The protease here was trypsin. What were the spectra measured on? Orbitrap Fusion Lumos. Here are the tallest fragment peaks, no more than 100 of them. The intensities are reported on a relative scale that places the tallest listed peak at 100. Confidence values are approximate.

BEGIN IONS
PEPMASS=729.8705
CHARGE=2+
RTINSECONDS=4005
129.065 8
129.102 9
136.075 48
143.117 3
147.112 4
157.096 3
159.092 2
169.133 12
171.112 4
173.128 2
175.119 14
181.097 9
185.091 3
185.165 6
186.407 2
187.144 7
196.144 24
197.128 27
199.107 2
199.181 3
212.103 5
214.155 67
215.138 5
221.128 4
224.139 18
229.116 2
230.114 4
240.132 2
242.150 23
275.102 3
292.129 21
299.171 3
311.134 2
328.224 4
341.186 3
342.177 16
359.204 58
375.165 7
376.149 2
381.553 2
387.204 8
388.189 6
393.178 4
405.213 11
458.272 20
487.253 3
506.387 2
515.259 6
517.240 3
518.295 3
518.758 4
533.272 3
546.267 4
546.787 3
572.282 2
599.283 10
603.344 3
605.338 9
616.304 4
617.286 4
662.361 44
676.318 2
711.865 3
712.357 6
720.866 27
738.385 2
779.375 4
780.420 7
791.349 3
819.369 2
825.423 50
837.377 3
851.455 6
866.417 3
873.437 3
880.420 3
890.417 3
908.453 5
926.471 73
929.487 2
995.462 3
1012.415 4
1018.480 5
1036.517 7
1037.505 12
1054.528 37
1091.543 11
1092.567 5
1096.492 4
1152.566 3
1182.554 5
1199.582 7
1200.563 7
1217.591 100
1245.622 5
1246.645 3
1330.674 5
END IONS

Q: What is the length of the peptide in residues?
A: 12 residues in total.

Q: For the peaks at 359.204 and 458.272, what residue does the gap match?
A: The gap comes to 99.068. The residue that fits is valine (V), residue mass 99.068.

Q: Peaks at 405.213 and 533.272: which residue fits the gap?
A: gap=128.059; residue=glutamine (Q); residue mass=128.059

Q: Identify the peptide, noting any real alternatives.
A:
1. QIYQTYGFVPSR (99%)

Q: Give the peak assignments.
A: 136.075 Imm-Y, 157.096 int(PS-CO), 169.133 int(VP-CO), 175.119 y1, 185.091 int(PS), 197.128 int(VP), 212.103 int(QT-H2O), 214.155 a2, 224.139 b2-H2O, 230.114 int(QT), 242.150 b2, 292.129 int(YQ), 342.177 y3-NH3, 359.204 y3, 375.165 int(YQT-H2O), 387.204 b3-H2O, 388.189 b3-NH3, 393.178 int(YQT), 405.213 b3, 458.272 y4, 515.259 b4-H2O, 518.758 y9-H2O^2, 533.272 b4, 605.338 y5, 616.304 b5-H2O, 617.286 b5-NH3, 662.361 y6, 720.866 precursor-H2O^2, 779.375 b6-H2O, 825.423 y7, 837.377 b7-NH3, 908.453 y8-H2O, 926.471 y8, 1036.517 y9-H2O, 1037.505 y9-NH3, 1054.528 y9, 1199.582 y10-H2O, 1200.563 y10-NH3, 1217.591 y10, 1330.674 y11

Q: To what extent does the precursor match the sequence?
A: Taking 729.8724 as the calculated m/z, the error equals -2.6 ppm.

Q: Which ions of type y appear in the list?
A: y1, y3, y4, y5, y6, y7, y8, y9, y10 and y11.